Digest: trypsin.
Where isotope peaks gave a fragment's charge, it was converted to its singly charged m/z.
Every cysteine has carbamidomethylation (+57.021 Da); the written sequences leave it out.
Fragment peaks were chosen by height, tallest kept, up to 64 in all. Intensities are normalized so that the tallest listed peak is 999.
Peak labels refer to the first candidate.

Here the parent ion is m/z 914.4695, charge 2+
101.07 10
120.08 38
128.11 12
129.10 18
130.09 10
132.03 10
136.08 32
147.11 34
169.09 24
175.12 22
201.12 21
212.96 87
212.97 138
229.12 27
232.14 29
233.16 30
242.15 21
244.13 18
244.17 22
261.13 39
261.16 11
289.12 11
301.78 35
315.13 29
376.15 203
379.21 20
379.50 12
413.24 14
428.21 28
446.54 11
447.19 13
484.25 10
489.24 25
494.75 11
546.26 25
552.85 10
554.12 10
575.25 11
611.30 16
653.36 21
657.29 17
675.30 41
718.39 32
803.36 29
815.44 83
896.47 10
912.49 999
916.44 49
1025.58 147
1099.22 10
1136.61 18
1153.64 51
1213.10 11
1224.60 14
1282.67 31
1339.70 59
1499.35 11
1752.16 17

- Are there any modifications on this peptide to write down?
  Yes. To report: oxidation on M3.

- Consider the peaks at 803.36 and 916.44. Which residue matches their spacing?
  The step is 113.08; leucine or isoleucine (L/I) has residue mass 113.08 and matches it.

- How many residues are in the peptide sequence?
  Peptide length = 16 residues.

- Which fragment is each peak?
  101.07 [Q immonium], 120.08 [F immonium], 175.12 [y1], 201.12 [a2], 229.12 [b2], 232.14 [y2], 242.15 [int QL], 261.13 [int IM(ox)], 315.13 [int GEQ], 376.15 [b3], 379.21 [y3], 428.21 [int LGEQ], 447.19 [int M(ox)LGE], 489.24 [b4], 546.26 [b5], 611.30 [b6-CH4SO], 657.29 [b6-H2O], 675.30 [b6], 718.39 [y6], 803.36 [b7], 815.44 [y7], 912.49 [y8], 916.44 [b8], 1025.58 [y9], 1136.61 [y10-NH3], 1153.64 [y10], 1282.67 [y11], 1339.70 [y12]

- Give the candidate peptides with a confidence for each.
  {"DIM(ox)LGEQLPPPLEFGR": 0.99}